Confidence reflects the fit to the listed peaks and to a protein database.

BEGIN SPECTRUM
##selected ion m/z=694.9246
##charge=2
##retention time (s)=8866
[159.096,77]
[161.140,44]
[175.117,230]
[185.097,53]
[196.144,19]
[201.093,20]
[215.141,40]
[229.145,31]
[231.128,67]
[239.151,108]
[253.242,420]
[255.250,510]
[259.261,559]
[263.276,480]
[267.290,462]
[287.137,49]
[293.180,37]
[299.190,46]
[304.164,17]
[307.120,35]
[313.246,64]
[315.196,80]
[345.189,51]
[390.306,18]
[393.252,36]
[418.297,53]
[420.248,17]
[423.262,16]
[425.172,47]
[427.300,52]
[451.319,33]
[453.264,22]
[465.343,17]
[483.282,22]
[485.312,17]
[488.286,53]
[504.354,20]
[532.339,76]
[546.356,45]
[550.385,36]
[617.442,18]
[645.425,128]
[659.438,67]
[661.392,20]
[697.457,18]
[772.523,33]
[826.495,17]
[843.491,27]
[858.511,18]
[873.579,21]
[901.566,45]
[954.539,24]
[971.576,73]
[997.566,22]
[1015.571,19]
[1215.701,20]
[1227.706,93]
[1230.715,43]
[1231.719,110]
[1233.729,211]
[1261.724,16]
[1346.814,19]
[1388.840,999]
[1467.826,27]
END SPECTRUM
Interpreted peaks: {"175.117": "y1 +R", "304.164": "y2 +E", "488.286": "y4 +AL", "843.491": "y7 +LLE", "418.297": "b1 +[TMTpro]-L", "546.356": "b2 +Q", "659.438": "b3 +L", "772.523": "b4 +L", "901.566": "b5 +E", "287.137": "y2-NH3", "390.306": "a1", "1388.840": "prec"}
Peptide: [TMTpro]-LQLLEALER
Probability correct: 90%
Modifications: a TMTpro tag on the N-terminus
Molecular formula: C56[13C]7H110N14[15N]2O18
Calculated monoisotopic mass: 1387.8360 Da
Precursor mass error: -0.9 ppm
Matched intensity: 27%
Cleavages seen: 7 of 8
Order not shown by the fragments: A6-L7

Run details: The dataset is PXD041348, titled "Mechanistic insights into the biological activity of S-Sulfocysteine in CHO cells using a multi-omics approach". The sample was prepared from Cricetulus griseus. The sample: run type: fraction series; strain: CHO-K1 GS; material: cells; extract: tryptic peptides, high pH reversed-phase fraction; fraction: fraction 3. The proteins underwent trypsin digestion. Acquisition was done on timsTOF Pro.